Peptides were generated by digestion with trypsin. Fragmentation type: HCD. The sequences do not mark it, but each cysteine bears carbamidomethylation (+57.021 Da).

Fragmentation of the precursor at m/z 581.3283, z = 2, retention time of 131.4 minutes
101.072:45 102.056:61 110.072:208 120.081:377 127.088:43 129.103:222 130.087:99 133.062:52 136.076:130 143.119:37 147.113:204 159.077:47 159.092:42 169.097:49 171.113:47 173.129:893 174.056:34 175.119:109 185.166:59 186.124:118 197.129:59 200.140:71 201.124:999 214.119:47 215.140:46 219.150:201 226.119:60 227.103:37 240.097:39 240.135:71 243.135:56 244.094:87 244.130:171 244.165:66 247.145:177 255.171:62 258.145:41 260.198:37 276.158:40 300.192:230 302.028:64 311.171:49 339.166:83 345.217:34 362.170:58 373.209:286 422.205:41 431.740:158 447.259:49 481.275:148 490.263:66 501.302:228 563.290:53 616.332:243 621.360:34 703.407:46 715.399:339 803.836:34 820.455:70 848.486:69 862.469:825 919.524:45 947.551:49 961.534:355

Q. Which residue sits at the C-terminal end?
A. Lysine [K].

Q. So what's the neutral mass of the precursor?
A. Neutral mass: 1160.642 Da; formula: (m/z − 1.00728) × 2.

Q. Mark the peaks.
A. {"y1": 147.11, "y2": 276.16, "y3": 373.21, "y4": 501.30, "y5": 616.33, "y6": 715.40, "y7": 862.47, "y7 2+": 431.74, "y8": 961.53, "y8 2+": 481.28, "b2": 201.12, "b3": 300.19, "b4": 447.26, "y1-H2O": 129.10, "y1-NH3": 130.09, "y2-H2O": 258.15, "a2": 173.13, "int(VF-CO)": 219.15, "int(PE)": 227.10, "int(DK)": 244.13, "int(VF)": 247.15, "int(FVD)": 362.17, "imm(E)": 102.06, "imm(F)": 120.08}

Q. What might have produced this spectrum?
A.
- SLVFVDKPEK, 0.99